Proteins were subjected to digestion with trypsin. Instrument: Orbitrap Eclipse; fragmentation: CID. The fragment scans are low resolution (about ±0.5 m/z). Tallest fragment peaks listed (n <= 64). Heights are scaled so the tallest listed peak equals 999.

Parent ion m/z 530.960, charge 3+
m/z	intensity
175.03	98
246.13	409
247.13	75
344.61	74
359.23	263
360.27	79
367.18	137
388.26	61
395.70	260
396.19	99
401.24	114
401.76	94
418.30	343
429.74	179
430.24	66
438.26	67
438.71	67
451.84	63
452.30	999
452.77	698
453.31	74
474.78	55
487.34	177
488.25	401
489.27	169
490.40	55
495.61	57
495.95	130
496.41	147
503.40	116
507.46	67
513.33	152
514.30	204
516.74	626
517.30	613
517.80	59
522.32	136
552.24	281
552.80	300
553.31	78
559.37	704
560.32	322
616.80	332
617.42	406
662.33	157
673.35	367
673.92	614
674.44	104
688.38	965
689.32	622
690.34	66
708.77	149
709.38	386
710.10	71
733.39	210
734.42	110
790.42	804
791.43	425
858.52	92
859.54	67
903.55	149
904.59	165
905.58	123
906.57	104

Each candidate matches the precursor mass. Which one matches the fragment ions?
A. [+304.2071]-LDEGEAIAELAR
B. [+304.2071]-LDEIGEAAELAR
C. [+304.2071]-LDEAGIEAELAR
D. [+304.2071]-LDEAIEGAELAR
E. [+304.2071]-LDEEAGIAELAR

Answer: C, [+304.2071]-LDEAGIEAELAR.

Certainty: secure, 99%
Fragment assignments: y(1) 175.03, y(2) 246.13, y(6)++ 344.61, y(3) 359.23, y(3) iso1 360.27, y(7)++ 401.24, b(1) 418.30, y(8)++ 429.74, b(6)++ 452.30, y(4) 488.25, y(4) iso1 489.27, b(7)++ 516.74, b(8)++ 552.80, y(5) 559.37, y(5) iso1 560.32, b(9)++ 616.80, b(3) 662.33, b(10)++ 673.35, y(6) 688.38, b(11)++ 708.77, b(4) 733.39, b(4) iso1 734.42, b(5) 790.42, b(5) iso1 791.43, y(8) 858.52, b(6) 903.55